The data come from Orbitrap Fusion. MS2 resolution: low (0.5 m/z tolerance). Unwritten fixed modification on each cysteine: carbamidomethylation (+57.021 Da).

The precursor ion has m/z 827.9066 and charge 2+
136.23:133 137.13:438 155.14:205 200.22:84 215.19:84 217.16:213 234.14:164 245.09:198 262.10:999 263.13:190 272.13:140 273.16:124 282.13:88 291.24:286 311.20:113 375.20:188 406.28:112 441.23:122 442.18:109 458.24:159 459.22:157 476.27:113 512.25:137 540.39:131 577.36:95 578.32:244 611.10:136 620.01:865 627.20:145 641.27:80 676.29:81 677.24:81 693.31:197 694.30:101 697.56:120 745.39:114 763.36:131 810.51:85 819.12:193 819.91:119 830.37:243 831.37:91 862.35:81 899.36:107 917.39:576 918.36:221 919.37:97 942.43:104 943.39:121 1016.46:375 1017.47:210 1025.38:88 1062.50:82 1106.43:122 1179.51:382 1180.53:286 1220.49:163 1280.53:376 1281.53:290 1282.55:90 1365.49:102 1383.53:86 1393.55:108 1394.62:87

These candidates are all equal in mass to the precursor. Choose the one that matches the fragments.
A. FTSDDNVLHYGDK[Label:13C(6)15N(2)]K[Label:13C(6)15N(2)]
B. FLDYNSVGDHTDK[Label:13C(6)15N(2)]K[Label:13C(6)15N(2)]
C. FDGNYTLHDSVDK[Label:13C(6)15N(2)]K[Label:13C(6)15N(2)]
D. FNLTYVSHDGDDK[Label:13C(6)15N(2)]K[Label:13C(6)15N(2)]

FNLTYVSHDGDDK[Label:13C(6)15N(2)]K[Label:13C(6)15N(2)], labeled D. Matched ions (b and y): 4 for A, 6 for B, 5 for C and 17 for D.

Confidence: 99%
Fragment matches: y1-H2O+ (137.13) | y1+ (155.14) | a2+ (234.14) | b2-NH3+ (245.09) | b2+ (262.10) | y2+ (291.24) | b3+ (375.20) | y3+ (406.28) | b4-H2O+ (458.24) | b4+ (476.27) | y5+ (578.32) | y11++ (641.27) | y6-NH3+ (676.29) | y6+ (693.31) | y6+ M+1 (694.30) | y12++ (697.56) | prec-H2O++ (819.12) | y7+ (830.37) | y7+ M+1 (831.37) | y8-H2O+ (899.36) | y8+ (917.39) | y8+ M+1 (918.36) | y9+ (1016.46) | y9+ M+1 (1017.47) | y10+ (1179.51) | y10+ M+1 (1180.53) | y11+ (1280.53) | y11+ M+1 (1281.53) | y12+ (1393.55) | y12+ M+1 (1394.62)